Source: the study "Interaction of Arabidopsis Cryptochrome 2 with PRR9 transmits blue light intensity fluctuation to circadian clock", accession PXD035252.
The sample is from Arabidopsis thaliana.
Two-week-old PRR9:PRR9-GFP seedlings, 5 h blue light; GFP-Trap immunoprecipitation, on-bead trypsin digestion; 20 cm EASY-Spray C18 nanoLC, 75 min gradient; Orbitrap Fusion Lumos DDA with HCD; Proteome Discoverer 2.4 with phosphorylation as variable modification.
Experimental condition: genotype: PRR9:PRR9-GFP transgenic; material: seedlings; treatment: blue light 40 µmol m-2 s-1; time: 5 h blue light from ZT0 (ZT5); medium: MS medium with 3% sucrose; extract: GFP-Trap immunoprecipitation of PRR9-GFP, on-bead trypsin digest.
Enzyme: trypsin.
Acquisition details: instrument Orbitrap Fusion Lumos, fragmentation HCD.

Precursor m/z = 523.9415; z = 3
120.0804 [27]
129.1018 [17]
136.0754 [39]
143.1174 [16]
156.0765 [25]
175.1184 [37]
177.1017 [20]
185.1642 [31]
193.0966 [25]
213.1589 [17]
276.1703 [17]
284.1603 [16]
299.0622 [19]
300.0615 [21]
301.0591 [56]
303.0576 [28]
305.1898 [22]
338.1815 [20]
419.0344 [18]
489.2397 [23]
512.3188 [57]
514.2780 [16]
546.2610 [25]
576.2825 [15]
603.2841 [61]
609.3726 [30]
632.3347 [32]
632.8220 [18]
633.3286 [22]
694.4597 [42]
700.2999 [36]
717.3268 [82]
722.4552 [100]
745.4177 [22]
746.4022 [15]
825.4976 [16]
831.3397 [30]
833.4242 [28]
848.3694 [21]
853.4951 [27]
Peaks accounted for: 175.1184 y1; 305.1898 b5++; 489.2397 y4; 512.3188 b4; 546.2610 y5; 603.2841 y6; 609.3726 b5; 694.4597 a6; 700.2999 y7-NH3; 717.3268 y7; 722.4552 b6; 825.4976 a7; 831.3397 y8-NH3; 848.3694 y8; 853.4951 b7
Best hit: IRLEPLMNGGGQER (99%)
Modifications: none | Chemical formula: C65H112N22O21S | Theoretical neutral mass: 1568.8093 Da | Share of listed intensity explained: 51% | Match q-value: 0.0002 | Precursor neutral mass: 1568.803 Da